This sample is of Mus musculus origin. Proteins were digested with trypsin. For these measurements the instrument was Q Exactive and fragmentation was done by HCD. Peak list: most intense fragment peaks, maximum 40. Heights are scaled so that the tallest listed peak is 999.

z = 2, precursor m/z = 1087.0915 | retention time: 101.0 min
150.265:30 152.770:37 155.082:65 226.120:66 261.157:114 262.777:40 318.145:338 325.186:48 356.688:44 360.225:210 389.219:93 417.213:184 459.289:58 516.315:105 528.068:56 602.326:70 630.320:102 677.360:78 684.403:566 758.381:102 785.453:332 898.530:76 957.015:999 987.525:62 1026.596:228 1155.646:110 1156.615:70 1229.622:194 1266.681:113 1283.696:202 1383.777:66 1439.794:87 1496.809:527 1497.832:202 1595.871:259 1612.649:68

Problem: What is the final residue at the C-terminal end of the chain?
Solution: It is lysine (K).

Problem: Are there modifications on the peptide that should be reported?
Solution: No, none to report.

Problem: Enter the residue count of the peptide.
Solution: Length: 22 residues.

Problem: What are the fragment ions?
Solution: {"y20(2+)": 957.015, "y7": 684.403, "y16": 1496.809, "int. PGY": 318.145, "y8": 785.453, "y17": 1595.871, "y11": 1026.596, "y3": 360.225, "y13": 1283.696, "int. PGYV": 417.213, "b2": 261.157, "y13-NH3": 1266.681, "y12": 1155.646, "y5": 516.315, "y15": 1439.794, "b6": 677.360, "y9": 898.530, "int. PAG": 226.120, "int. PG": 155.082, "y4": 459.289, "int. PAGV": 325.186}

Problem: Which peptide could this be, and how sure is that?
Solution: FLPGYVGGVQEGAITPAGVVNK
P(correct): 0.99
Alternative assignments: none

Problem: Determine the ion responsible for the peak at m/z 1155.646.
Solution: The identity of the m/z 1155.646 peak is y12: the last 12 residues (EGAITPAGVVNK), charge 1+.

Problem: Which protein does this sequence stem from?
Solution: 7-dehydrocholesterol reductase (Dhcr7, O88455), residues 117 to 138.

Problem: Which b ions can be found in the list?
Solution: b2 and b6.